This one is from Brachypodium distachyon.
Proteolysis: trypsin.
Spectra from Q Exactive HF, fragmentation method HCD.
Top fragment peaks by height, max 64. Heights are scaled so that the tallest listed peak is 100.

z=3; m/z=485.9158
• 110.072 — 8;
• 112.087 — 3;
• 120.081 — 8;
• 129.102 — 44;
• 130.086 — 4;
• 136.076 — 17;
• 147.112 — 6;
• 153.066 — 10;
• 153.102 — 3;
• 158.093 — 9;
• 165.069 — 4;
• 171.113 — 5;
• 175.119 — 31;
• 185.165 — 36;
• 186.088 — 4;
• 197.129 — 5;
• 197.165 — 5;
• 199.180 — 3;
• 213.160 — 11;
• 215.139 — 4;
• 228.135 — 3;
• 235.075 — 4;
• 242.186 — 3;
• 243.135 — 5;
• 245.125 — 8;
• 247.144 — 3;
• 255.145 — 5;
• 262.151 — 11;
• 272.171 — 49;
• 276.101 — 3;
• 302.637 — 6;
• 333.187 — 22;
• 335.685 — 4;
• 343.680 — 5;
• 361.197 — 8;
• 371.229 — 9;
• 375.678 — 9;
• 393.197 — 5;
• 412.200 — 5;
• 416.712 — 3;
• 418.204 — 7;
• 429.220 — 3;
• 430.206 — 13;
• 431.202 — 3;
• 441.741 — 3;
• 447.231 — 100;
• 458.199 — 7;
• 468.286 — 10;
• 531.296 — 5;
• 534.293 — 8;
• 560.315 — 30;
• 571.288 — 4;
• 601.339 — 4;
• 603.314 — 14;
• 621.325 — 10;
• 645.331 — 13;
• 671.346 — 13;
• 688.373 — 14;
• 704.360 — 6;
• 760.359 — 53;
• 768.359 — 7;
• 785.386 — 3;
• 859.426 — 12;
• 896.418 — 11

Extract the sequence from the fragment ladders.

Precursor (3+) at m/z 485.9158: neutral mass 1454.726 Da.

Take water plus a proton (19.018) as the start and read the y series from the C-terminus:
y1 175.119: +156.101 = R
y2 262.151: +87.032 = S
y3 333.187: +71.036 = A
y4 447.231: +114.044 = N
y5 560.315: +113.084 = L/I
y6 688.373: +128.058 = Q
Mass difference, last y ion to MH+: 767.36 = a gap, not read here

Beginning at a proton (1.007), read the b ions from the N-terminus:
b2 242.186: +241.179 = possibly K + L/I (order not shown)
b3 371.229: +129.043 = E
b4 534.293: +163.064 = Y
b5 621.325: +87.032 = S
b6 768.359: +147.034 = M(+15.99)
b7 896.418: +128.059 = Q

So far the sequence reads [241.179]EYSM[Oxidation]QLNASR, with masses in place of the unread parts. L stands for leucine or isoleucine, which have the same mass.

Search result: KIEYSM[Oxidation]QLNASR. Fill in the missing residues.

- KI: calculated 241.179, observed 241.179
Calculated mass 1454.719 Da; observed 1454.726 Da.

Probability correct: 0.99
Identified fragments: y4 (447.23); y1 (175.12); y5 (560.32); y3 (333.19); immonium Y (136.08); y6 (688.37); b5-18 (603.31); y4-17 (430.21); y6-17 (671.35); y2 (262.15); b7 (896.42); b5 (621.33); y1-17 (158.09); b3 (371.23); b6-18^2 (375.68); b4 (534.29); y2-17 (245.13); y7^2 (418.20); b6 (768.36); b6-64 (704.36); IE internal (243.14); SM[Oxidation] internal (235.08); NA internal (186.09); y6-18^2 (335.69); IE-28 internal (215.14); immonium R-17 (112.09); M[Oxidation]Q internal (276.10); LN internal (228.14); y4-18 (429.22); b2 (242.19)